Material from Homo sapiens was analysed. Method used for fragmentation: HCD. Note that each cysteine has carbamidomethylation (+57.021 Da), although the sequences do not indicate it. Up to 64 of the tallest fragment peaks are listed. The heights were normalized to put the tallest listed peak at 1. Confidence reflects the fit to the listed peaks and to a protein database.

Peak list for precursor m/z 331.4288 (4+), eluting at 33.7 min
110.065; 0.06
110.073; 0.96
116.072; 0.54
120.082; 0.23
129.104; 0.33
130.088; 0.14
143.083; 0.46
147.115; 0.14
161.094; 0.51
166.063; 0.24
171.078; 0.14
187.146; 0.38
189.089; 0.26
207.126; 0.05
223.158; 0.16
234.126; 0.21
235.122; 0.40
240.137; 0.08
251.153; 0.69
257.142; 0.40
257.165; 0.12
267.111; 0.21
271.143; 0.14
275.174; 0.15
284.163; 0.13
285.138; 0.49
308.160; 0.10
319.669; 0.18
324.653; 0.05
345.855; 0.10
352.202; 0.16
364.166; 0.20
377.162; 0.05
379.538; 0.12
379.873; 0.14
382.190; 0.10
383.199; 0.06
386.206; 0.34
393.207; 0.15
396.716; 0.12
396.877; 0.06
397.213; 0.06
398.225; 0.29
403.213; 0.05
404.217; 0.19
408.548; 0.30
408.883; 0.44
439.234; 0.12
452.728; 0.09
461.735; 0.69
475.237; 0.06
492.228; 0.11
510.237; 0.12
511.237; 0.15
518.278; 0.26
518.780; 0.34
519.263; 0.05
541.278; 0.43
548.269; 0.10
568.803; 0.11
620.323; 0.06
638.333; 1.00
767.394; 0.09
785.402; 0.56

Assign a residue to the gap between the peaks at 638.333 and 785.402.
The gap equals 147.069 and corresponds to phenylalanine (F), which has a residue mass of 147.068.

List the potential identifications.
{"VSTLHFPHEQK": "99%"}

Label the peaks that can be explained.
147.115 = y1, 275.174 = y2, 404.217 = y3, 541.278 = y4, 271.143 = y4++, 638.333 = y5, 319.669 = y5++, 785.402 = y6, 393.207 = y6++, 461.735 = y7++, 308.160 = y7+++, 518.278 = y8++, 345.855 = y8+++, 568.803 = y9++, 379.538 = y9+++, 408.548 = y10+++, 129.104 = y1-H2O, 130.088 = y1-NH3, 257.165 = y2-H2O, 386.206 = y3-H2O, 620.323 = y5-H2O, 767.394 = y6-H2O, 452.728 = y7-H2O++, 161.094 = int ST-CO, 171.078 = int ST-H2O, 189.089 = int ST, 207.126 = int PH-CO, 223.158 = int LH-CO, 235.122 = int PH, 251.153 = int LH, 257.142 = int HF-CO, 267.111 = int HE, 285.138 = int HF, 352.202 = int TLH, 364.166 = int PHE, 382.190 = int HFP, 398.225 = int LHF, 439.234 = int STLH, 492.228 = int PHEQ, 511.237 = int FPHE, 110.073 = Imm-H, 120.082 = Imm-F, 379.873 = y9+++ isotope, 408.883 = y10+++ isotope

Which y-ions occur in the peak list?
y1, y2, y3, y4, y5, y6, y7, y8, y9 and y10.

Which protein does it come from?
Torsin-1B (TOR1B, O14657), residues 140 to 150.

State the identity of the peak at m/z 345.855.
Assignment for m/z 345.855: y8+++, i.e. the last 8 residues (LHFPHEQK), charge 3+.